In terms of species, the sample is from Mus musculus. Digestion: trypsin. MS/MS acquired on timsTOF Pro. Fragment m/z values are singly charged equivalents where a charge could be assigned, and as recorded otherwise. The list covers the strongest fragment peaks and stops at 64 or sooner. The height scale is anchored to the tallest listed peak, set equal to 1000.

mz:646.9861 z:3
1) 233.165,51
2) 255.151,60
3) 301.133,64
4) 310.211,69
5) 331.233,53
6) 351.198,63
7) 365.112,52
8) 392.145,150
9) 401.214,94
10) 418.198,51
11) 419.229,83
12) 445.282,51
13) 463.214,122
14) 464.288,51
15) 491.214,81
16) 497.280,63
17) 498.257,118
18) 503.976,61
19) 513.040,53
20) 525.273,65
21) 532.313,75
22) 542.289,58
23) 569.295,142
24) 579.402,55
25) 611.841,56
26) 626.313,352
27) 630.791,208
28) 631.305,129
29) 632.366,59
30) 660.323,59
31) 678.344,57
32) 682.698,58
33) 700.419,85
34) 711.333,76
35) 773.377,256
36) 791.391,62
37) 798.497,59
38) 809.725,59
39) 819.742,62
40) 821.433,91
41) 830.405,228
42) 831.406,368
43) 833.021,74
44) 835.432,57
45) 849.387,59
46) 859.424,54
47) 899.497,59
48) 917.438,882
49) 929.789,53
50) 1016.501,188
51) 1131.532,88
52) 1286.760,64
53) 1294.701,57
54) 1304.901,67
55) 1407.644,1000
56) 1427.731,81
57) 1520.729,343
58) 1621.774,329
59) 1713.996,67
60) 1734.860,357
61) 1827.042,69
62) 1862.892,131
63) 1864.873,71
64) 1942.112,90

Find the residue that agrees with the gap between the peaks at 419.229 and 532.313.
The peaks are 113.084 apart, matching leucine or isoleucine (L/I) with residue mass 113.084.

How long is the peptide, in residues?
Peptide length = 17 residues.

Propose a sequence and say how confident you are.
GFLTIFEDVSGFGAWHR
Assignment confidence: 99%

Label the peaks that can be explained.
392.145 is FED internal, 401.214 is b_4-H2O, 419.229 is b_4, 491.214 is FEDV internal, 498.257 is y_3, 532.313 is b_5, 569.295 is y_4, 626.313 is y_5, 630.791 is y_11^2, 773.377 is y_6, 830.405 is y_7, 859.424 is y_15-NH3^2, 917.438 is y_8, 1016.501 is y_9, 1131.532 is y_10, 1407.644 is y_12, 1520.729 is y_13, 1621.774 is y_14, 1734.860 is y_15

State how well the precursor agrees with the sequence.
Compared with the calculated m/z (646.9881), the error amounts to -3.1 ppm.

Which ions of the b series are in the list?
b4 and b5.

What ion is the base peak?
It is y_12 at m/z 1407.644: the last 12 residues (FEDVSGFGAWHR), charge 1+.

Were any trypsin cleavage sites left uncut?
Zero.